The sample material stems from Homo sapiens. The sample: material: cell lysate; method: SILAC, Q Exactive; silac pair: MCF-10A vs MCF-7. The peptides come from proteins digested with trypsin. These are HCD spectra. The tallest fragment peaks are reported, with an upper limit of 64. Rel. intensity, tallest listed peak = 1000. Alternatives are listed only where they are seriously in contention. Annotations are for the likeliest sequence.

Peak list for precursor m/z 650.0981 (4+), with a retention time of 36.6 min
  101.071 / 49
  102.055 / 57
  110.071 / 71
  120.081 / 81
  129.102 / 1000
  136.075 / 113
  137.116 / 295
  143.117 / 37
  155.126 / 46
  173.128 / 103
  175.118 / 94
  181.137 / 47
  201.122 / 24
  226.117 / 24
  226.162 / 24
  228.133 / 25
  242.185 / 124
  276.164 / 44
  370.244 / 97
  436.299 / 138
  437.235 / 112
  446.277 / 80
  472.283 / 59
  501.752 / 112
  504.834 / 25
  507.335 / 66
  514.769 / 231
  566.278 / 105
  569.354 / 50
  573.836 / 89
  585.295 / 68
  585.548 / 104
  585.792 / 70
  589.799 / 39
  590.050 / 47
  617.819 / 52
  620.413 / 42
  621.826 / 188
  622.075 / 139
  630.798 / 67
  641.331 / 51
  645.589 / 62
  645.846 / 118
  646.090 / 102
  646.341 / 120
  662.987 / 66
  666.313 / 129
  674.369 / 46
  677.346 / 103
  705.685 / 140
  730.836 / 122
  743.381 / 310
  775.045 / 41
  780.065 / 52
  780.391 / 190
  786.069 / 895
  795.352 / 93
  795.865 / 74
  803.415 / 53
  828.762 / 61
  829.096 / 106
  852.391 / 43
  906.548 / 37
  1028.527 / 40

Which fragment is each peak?
175.118 (y1 +R); 674.369 (y6); 437.235 (y8++ +AQ); 501.752 (y9++ +E); 566.278 (y10++ +E); 630.798 (y11++ +E); 666.313 (y12++ +A); 730.836 (y13++ +E); 795.352 (y14++ +E); 662.987 (y17+++ +RQL); 705.685 (y18+++ +K); 743.381 (y19+++ +L); 786.069 (y20+++ +Q); 589.799 (y20++++); 828.762 (y21+++ +K); 621.826 (y21++++); 242.185 (b2 +LK); 370.244 (b3 +Q); 504.834 (b8++); 569.354 (b9++ +E); 645.589 (precursor-H2O++++); 645.846 (precursor-NH3++++); 101.071 (imm. Q); 102.055 (imm. E); 590.050 (y20++++ 13C); 622.075 (y21++++ 13C); 829.096 (y21+++ 13C)

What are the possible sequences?
LKQLKRQLEEAEEEAQRANASR
Assignment confidence: 0.99